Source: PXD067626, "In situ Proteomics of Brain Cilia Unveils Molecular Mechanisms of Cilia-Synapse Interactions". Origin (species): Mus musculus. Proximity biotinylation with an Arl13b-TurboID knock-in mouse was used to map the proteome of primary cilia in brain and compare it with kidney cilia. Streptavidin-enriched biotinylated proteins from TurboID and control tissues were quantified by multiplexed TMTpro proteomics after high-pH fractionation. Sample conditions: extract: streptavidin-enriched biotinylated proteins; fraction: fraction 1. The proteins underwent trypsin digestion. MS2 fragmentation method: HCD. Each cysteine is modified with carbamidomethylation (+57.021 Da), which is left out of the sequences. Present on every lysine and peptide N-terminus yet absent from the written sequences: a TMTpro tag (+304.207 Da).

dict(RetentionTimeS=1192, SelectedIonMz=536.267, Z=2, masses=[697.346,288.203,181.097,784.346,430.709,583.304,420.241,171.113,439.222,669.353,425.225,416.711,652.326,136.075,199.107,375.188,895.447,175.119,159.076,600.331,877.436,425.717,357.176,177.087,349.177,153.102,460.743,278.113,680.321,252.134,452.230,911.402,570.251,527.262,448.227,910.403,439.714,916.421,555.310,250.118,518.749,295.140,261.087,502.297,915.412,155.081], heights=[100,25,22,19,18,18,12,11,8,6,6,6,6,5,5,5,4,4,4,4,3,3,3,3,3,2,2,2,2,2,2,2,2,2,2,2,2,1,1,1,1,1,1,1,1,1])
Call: DYNPTAS
Assignment confidence: 0.85
Other candidates: other - 0.15
PTMs: only the fixed ones; Matched intensity: 62%; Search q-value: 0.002; Order not fixed by the main ion series: P4-T5, A6-S7
Assignments: 177.087: y2 +AS; 375.188: y4 +PT; 420.241: b1 +D; 583.304: b2 +Y; 697.346: b3 +N; 895.447: b5 +PT; 159.076: y2-H2O; 357.176: y4-H2O; 680.321: b3-NH3; 877.436: b5-H2O; 555.310: a2; 669.353: a3; 527.262: precursor-H2O^2+; 171.113: int PT-CO; 181.097: int PT-H2O; 199.107: int PT; 250.118: int YN-CO; 278.113: int YN; 136.075: Y immonium